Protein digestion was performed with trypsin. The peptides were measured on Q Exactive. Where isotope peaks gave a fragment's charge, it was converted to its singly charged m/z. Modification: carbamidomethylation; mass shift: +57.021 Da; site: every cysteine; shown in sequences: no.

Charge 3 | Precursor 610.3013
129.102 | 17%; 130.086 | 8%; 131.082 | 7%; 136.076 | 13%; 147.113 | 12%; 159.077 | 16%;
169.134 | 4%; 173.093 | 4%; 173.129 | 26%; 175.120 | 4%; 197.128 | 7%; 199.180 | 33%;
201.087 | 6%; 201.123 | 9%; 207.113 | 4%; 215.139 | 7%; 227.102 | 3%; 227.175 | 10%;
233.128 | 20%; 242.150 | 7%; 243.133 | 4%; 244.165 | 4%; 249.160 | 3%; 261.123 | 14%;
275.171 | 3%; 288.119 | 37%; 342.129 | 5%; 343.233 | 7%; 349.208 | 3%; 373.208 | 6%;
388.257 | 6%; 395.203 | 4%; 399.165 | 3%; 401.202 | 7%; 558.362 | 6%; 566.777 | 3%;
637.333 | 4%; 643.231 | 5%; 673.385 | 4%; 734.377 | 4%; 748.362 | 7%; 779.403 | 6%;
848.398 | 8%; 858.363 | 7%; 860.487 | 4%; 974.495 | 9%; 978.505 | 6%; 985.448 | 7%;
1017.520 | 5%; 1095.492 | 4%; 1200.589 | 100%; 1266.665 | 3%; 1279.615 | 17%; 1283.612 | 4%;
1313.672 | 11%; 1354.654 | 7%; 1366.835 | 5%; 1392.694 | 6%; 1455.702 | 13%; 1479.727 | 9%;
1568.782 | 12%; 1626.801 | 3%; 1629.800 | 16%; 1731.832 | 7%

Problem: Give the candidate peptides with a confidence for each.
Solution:
1. PYLTAGIQHGCQDLGAK, 0.90

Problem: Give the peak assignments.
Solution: a2 (233.128), y1-H2O (129.102), b2 (261.123), y14 (1455.702), immonium Y (136.076), y1 (147.113), y15 (1568.782), y2-NH3 (201.123), y8 (848.398), y1-NH3 (130.086), y13 (1354.654), y9 (985.448), internal AGI (242.150), y16 (1731.832), y4 (388.257), y10-H2O (1095.492), y12 (1283.612), y3 (275.171)

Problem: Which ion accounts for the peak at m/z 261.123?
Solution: m/z: 261.123 | Ion: b2 | Description: the first 2 residues (PY), charge 1+

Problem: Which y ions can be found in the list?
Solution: y1, y3, y4, y8, y9, y12, y13, y14, y15 and y16.